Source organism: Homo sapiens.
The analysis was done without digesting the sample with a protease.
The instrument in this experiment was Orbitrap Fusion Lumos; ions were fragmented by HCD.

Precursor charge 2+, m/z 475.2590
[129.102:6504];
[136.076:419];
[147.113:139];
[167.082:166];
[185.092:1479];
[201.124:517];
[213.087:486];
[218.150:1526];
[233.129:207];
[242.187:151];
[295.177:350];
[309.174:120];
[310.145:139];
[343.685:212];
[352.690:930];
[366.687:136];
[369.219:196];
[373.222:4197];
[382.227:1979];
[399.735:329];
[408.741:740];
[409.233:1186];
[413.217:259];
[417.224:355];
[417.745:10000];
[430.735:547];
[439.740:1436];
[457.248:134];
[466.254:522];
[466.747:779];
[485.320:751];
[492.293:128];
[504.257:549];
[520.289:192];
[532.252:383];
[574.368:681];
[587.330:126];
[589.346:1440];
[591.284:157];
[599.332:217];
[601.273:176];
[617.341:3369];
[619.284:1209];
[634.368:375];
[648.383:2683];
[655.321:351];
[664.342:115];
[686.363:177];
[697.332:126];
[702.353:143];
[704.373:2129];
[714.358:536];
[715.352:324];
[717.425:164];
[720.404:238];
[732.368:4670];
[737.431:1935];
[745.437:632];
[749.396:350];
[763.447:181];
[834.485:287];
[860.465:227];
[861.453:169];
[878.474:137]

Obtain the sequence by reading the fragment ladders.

Precursor (2+) at m/z 475.2590: neutral mass 948.503 Da.

We read the y series from the C-terminus, starting from water plus a proton (19.018):
y2 218.150: +199.132 = a gap that could be A + K
y? 574.368: +356.218 = an unresolved gap
y? 737.431: +163.063 = Y
y? 834.485: +97.054 = P
Taking the last y ion from MH+ leaves 115.03 = D

With a proton (1.007) as the starting point, the b ladder from the N-terminus reads:
b2 213.087: +212.080 = a gap that could be D + P
b4 532.252: +319.165 = a gap that could be R + Y
b5 619.284: +87.032 = S
b6 732.368: +113.084 = L/I
b7 860.465: +128.097 = K
Subtracting water and the last b ion from MH+: 71.04 = A

Across the two ladders, b 532.252 to the complement of y 574.368: 156.10 = R

Peptide matched to the spectrum: DPYRSLKA, computed mass 948.503 Da. Telling L from I takes more than these masses.

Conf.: 99%
Peak identities: {"136.08": "immonium Y", "185.09": "a2", "201.12": "y2-17", "213.09": "b2", "218.15": "y2", "242.19": "internal-LK", "310.15": "b5^2", "366.69": "b6^2", "369.22": "y6^2", "408.74": "y7-18^2", "409.23": "y7-17^2", "417.22": "internal-PYR", "417.75": "y7^2", "430.74": "b7^2", "466.25": "precursor-18^2", "466.75": "precursor-17^2", "485.32": "internal-RSLK", "504.26": "a4", "520.29": "internal-YRSL", "532.25": "b4", "574.37": "y5", "601.27": "b5-18", "617.34": "internal-PYRSL", "619.28": "b5", "704.37": "a6", "714.36": "b6-18", "720.40": "y6-17", "732.37": "b6", "737.43": "y6", "745.44": "internal-PYRSLK", "834.49": "y7", "860.47": "b7"}